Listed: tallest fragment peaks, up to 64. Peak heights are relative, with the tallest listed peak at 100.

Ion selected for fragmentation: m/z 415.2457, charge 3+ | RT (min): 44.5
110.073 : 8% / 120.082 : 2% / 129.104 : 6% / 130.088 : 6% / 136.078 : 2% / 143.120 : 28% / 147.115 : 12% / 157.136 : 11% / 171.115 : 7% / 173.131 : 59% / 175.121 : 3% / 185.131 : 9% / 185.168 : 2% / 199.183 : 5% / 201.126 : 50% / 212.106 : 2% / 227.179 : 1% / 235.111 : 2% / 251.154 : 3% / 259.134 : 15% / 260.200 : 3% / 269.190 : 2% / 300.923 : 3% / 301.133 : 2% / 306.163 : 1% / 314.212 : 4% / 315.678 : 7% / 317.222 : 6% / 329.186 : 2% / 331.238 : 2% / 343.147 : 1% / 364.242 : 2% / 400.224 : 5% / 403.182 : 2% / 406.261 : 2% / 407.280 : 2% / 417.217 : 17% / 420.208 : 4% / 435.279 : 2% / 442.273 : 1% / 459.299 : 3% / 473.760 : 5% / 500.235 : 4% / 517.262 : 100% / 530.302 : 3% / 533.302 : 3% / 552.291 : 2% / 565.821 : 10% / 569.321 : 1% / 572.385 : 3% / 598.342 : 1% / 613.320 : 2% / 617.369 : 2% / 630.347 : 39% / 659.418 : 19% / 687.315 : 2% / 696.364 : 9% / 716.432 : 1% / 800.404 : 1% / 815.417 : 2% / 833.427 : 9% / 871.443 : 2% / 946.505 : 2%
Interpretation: IALIHYTDGIK
Reliability: high, 99%
Molecular formula: C58H94N14O16; Theoretical neutral mass: 1242.6972 Da; Intensity explained: 24%; Specificity: one end was not made by the enzyme; Order not fixed by the main ion series: T7-D8
Assigned peaks:
  417.217 y7(2+)
  147.115 y1
  157.136 a2
  565.821 y10(2+)
  696.364 y6
  185.131 b2
  833.427 y7
  110.073 H immonium
  317.222 y3
  130.088 y1-NH3
  129.104 y1-H2O
  473.760 y8(2+)
  533.302 y5
  530.302 y9(2+)
  260.200 y2
  435.279 int. ALIH
  136.078 Y immonium
  364.242 int. LIH
  946.505 y8
  815.417 y7-H2O

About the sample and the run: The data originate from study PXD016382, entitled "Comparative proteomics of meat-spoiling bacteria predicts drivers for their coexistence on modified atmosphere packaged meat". Sample conditions: material: bacterial cells; medium: meat simulation medium; time: exponential growth phase. Protease: trypsin. Instrument = Q Exactive HF-X; fragmentation = HCD.